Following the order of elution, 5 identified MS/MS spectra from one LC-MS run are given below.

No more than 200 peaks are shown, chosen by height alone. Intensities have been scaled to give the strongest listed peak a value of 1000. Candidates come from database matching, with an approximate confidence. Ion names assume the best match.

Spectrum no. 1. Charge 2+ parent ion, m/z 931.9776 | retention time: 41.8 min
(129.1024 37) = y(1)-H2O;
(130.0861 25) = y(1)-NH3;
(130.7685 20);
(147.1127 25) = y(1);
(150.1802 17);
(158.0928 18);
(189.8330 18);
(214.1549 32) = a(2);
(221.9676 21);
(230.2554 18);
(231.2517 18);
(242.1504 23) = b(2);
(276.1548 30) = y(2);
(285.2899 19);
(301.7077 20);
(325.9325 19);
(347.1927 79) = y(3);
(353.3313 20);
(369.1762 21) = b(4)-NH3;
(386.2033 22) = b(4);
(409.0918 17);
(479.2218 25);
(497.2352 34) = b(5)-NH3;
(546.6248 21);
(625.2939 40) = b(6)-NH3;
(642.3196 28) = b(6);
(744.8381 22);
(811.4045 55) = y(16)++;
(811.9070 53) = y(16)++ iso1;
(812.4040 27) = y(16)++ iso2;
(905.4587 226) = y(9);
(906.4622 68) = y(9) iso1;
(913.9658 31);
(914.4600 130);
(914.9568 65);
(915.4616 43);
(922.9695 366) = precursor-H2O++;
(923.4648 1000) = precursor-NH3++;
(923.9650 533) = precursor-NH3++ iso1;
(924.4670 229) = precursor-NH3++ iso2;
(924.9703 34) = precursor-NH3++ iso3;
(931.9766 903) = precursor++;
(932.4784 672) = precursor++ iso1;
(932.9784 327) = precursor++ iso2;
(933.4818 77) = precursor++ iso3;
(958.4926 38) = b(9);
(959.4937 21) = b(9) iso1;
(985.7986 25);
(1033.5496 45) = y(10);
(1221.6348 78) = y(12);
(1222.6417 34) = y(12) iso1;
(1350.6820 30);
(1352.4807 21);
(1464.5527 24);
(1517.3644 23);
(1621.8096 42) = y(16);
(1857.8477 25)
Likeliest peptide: QLGSQQSTKPSTSSVAEK [0.90]
Theoretical neutral mass: 1861.9381 Da
Residues the ladder does not order: Q1-L2, G3-S4, S7-T8, P10-V15

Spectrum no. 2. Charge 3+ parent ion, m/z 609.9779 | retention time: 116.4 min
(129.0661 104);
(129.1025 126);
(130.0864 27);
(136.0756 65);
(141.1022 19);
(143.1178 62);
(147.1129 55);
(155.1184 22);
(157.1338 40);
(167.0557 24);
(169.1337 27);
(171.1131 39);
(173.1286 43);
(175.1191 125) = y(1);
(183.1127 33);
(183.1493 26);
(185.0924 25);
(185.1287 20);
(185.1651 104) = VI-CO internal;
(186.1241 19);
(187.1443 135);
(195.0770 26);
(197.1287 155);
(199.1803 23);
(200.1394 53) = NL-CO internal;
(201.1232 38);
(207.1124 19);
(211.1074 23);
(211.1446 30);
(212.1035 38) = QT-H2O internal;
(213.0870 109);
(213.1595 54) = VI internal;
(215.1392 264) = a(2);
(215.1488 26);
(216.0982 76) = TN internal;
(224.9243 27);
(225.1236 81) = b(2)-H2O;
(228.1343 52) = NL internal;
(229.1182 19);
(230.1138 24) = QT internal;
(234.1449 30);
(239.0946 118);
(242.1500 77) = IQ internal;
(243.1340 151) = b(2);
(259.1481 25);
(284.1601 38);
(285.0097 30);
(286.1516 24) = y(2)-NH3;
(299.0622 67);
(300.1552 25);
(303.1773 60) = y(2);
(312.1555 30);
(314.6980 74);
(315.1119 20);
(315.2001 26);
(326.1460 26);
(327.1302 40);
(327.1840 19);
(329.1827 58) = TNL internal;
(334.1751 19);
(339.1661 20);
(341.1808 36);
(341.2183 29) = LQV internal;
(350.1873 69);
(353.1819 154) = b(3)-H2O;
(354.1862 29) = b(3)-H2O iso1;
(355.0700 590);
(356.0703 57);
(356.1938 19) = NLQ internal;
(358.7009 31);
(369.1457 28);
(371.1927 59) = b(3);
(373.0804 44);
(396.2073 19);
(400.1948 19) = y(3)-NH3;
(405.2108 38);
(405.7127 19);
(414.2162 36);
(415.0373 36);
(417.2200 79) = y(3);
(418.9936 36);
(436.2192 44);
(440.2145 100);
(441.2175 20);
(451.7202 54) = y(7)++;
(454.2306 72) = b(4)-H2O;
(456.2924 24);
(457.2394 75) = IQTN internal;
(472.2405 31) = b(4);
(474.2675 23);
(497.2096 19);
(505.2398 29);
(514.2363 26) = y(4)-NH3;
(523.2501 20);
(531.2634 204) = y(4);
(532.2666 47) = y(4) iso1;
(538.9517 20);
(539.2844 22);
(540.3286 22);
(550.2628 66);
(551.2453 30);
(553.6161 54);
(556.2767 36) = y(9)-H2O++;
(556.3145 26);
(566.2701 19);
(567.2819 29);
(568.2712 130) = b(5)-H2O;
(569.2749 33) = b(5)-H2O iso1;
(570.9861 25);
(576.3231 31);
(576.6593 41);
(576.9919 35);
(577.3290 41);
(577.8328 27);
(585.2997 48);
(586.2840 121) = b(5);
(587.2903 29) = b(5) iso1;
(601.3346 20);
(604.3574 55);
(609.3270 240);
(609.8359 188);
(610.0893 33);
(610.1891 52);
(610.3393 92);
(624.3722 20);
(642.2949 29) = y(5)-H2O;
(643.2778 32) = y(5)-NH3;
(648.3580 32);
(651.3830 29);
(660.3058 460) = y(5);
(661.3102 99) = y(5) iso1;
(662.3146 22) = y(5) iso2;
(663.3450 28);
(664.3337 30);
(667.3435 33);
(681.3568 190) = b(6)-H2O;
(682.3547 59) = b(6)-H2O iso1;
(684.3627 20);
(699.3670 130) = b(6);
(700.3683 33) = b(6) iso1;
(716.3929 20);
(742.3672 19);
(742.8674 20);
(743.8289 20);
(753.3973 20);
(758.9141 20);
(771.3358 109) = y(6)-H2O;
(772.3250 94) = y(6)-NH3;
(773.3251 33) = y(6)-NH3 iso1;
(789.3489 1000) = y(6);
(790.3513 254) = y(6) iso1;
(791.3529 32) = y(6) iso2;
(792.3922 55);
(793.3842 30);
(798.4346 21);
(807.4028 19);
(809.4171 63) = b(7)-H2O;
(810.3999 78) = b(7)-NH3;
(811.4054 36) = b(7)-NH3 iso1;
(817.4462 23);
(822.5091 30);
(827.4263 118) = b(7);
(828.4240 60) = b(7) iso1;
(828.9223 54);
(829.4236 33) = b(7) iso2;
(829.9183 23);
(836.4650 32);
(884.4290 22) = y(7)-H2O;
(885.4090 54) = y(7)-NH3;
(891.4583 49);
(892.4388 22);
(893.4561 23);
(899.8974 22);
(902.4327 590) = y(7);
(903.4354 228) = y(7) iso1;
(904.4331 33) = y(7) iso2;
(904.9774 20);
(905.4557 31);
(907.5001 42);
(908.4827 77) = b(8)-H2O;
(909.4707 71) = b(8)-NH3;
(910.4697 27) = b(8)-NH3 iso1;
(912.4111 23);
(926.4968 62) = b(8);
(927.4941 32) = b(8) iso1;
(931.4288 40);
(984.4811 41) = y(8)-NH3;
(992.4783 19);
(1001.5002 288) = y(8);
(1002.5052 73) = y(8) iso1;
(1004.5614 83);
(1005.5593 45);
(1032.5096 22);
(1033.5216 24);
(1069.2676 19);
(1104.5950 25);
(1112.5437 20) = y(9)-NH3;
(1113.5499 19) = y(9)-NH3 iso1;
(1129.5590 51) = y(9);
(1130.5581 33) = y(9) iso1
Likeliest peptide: EIQTNLQVIEENNQR [0.99]
Theoretical neutral mass: 1826.9123 Da
Residues the ladder does not order: E1-I2
Further peaks fit a co-eluting peptide: VPLGEKVVVEQTVDVSK (3+, m/z 609.35): 147.11 is y(1), 197.13 is b(2), 234.14 is y(2), 624.37 is b(6), 648.36 is y(6), 822.51 is b(8), 905.46 is y(8)

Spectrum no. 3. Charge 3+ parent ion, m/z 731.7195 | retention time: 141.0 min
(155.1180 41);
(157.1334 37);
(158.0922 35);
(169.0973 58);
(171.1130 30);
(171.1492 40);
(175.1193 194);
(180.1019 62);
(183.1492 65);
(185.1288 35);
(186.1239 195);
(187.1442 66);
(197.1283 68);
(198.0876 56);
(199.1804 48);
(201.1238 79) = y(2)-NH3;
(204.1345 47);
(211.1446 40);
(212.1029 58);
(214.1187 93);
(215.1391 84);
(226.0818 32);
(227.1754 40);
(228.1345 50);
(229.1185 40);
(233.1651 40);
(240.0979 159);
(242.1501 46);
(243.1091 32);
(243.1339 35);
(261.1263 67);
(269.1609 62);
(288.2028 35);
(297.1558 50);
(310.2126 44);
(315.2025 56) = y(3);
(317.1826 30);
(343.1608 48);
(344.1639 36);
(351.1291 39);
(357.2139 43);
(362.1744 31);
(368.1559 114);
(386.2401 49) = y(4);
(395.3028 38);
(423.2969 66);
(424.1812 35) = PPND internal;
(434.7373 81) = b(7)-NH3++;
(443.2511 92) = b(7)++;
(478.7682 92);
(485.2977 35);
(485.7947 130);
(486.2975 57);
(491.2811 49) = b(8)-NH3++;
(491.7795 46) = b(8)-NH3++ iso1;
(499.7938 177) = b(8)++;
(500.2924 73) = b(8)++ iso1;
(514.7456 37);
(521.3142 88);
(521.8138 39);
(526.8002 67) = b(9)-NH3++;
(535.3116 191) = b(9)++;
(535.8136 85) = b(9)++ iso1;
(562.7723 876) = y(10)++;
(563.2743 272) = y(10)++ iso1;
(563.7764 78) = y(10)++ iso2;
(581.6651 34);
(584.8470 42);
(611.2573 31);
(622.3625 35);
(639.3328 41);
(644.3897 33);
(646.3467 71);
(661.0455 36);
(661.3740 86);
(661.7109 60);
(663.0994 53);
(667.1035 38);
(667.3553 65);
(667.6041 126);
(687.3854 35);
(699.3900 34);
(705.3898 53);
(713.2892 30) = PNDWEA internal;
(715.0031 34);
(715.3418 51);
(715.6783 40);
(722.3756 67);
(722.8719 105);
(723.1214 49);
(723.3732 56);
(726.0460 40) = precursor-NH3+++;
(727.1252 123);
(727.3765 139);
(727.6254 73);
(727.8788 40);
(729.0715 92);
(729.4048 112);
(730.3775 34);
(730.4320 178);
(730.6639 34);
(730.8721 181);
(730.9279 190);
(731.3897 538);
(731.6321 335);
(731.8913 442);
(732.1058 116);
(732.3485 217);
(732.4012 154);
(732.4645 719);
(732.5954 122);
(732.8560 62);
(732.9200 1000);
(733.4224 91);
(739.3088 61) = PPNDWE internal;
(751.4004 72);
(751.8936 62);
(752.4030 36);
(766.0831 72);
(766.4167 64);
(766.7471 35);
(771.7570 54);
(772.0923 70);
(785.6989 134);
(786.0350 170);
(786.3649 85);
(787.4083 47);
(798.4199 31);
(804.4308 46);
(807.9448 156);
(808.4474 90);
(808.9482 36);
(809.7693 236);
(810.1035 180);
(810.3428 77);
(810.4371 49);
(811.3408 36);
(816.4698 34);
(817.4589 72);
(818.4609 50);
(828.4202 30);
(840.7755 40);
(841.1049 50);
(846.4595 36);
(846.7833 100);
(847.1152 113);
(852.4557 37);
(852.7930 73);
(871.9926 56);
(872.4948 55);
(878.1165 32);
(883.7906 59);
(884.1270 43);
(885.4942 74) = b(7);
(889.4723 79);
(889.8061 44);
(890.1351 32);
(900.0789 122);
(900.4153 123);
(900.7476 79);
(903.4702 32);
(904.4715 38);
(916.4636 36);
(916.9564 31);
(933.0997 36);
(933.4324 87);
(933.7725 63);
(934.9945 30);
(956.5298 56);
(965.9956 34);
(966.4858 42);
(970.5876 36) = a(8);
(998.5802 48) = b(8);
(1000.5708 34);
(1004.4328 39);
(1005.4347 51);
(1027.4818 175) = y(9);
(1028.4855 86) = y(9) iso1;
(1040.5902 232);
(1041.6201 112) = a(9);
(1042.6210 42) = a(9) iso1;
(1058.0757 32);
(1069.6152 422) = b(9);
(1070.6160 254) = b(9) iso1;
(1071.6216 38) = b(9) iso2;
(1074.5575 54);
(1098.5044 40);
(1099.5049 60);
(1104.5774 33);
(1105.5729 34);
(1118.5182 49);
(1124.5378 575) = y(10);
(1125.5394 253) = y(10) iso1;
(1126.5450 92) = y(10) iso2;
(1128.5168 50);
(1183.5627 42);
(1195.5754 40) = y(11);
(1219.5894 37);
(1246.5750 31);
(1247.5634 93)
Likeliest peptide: KFRPELNLAPPNDWEAPAK [0.90]
Theoretical neutral mass: 2192.1378 Da
Residues the ladder does not order: K1-N7, P11-E15, P17-K19

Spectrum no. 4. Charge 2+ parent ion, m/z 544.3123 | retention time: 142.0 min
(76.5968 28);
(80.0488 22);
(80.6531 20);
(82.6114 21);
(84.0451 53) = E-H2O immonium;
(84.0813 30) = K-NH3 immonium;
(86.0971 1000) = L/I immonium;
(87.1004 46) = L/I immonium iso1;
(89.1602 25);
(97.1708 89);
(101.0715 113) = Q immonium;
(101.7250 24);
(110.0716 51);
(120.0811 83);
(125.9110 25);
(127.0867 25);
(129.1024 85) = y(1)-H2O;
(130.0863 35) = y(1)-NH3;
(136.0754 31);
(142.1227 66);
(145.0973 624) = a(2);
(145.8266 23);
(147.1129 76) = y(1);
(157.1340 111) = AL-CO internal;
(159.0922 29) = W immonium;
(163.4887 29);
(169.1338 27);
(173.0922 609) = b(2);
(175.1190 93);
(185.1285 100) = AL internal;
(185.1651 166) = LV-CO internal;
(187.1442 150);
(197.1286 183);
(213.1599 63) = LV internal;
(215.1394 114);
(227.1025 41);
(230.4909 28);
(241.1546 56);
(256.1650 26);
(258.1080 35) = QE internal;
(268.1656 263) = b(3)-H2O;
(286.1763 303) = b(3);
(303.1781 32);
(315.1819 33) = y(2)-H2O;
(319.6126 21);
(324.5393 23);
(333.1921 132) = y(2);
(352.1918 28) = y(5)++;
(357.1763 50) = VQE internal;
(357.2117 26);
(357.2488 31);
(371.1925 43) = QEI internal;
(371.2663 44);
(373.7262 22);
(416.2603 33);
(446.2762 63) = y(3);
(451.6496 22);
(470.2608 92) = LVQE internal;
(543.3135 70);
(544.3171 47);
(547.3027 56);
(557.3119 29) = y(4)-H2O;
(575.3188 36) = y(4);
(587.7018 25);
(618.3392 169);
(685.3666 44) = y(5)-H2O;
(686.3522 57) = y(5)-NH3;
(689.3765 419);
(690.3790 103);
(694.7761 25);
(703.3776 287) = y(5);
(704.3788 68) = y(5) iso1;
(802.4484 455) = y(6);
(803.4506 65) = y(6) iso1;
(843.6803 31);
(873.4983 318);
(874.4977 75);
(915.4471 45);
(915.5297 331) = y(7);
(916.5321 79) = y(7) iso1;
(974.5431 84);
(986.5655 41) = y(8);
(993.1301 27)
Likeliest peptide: TALVQEIWK [0.99]
Theoretical neutral mass: 1086.6073 Da
Residues the ladder does not order: none

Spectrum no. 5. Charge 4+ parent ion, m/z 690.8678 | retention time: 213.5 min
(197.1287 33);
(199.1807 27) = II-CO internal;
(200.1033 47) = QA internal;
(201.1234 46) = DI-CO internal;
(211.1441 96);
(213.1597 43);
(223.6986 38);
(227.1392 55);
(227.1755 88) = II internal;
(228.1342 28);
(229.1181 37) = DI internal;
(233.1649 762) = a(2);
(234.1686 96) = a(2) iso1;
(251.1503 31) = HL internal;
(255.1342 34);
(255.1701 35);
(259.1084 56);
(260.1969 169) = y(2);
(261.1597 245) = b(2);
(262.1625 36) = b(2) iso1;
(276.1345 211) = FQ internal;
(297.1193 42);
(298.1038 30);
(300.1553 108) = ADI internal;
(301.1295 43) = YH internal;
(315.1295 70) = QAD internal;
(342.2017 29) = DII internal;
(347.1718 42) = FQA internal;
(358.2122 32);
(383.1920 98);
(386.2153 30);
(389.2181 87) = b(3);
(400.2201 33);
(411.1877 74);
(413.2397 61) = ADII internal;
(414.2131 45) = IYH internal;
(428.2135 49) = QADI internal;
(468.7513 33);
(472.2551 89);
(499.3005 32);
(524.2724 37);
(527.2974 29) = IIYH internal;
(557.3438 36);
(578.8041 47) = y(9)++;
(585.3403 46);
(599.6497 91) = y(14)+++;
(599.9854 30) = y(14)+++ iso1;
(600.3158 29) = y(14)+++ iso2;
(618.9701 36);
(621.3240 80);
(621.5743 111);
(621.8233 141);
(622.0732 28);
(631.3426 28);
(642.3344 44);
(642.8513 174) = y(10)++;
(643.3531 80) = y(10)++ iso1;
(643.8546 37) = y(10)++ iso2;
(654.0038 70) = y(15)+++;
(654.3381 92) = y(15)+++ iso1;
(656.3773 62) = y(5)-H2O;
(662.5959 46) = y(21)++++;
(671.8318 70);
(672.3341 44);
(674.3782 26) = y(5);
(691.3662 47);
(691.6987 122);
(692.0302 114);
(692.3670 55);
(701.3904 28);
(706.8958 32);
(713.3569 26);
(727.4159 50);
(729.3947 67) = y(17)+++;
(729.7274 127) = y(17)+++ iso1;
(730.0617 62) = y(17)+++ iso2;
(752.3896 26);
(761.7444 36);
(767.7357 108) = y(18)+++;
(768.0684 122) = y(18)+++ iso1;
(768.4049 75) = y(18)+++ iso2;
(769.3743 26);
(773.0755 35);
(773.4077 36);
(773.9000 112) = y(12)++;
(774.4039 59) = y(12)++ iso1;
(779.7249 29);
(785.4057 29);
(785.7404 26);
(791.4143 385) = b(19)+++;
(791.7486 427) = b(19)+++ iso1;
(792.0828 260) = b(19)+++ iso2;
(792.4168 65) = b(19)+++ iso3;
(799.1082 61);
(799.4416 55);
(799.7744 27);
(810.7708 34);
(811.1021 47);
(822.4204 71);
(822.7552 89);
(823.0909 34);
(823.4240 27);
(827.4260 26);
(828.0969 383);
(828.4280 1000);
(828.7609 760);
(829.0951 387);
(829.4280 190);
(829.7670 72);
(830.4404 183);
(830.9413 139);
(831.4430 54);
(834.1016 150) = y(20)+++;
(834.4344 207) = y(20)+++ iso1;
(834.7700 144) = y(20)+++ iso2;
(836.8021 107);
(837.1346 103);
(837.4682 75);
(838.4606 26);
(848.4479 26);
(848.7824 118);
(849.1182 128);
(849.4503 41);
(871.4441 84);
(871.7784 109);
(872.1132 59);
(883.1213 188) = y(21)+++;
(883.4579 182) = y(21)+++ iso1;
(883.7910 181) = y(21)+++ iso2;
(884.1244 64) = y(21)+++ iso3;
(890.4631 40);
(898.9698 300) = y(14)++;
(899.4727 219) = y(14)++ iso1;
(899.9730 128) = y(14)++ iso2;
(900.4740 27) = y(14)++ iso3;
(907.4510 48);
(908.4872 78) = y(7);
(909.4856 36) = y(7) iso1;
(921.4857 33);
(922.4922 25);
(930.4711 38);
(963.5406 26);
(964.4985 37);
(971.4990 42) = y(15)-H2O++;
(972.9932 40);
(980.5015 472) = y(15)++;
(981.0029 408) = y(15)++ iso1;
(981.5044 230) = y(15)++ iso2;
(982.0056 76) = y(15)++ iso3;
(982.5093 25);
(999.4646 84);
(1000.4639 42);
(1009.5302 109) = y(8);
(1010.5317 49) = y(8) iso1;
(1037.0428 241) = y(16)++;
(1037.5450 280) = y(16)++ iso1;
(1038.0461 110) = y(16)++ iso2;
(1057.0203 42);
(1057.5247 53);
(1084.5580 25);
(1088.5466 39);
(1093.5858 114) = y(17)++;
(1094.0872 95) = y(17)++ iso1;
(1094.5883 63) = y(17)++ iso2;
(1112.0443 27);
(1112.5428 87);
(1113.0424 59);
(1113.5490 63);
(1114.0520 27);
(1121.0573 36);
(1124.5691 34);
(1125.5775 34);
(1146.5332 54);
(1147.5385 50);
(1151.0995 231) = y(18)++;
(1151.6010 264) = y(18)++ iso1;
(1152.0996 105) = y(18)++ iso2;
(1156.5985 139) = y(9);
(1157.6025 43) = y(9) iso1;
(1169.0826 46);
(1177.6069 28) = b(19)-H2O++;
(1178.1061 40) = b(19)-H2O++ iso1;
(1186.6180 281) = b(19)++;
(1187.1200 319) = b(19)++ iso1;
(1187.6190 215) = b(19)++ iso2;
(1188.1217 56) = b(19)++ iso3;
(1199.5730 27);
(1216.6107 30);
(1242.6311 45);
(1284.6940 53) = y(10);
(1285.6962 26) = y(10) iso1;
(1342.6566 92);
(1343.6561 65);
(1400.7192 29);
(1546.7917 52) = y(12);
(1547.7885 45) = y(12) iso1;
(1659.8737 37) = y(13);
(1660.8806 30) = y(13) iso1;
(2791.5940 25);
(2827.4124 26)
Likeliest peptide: IFQADIIYHLFDKFTAYREELK [0.99]
Theoretical neutral mass: 2759.4323 Da
Residues the ladder does not order: F11-D12, A16-Y17, R18-E19, L21-K22

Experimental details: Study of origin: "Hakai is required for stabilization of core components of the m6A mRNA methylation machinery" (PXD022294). The sample was obtained from Drosophila melanogaster. The study asks how the E3 ubiquitin ligase Hakai contributes to the m6A mRNA methyltransferase complex in Drosophila S2R+ cells. Proteome analyses compared Hakai-depleted cells with lacZ dsRNA control cells using SILAC forward and reverse label swaps, and label-free proteomes were acquired for control knockdowns. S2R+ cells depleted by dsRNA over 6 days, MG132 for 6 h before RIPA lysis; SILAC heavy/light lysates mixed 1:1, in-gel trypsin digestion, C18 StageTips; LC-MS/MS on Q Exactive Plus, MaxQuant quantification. Sample details: strain: S2R+; material: cells; genotype: control knockdown (lacZ dsRNA). The digest was prepared with trypsin. The spectra come from Q Exactive Plus, and fragmentation was by HCD.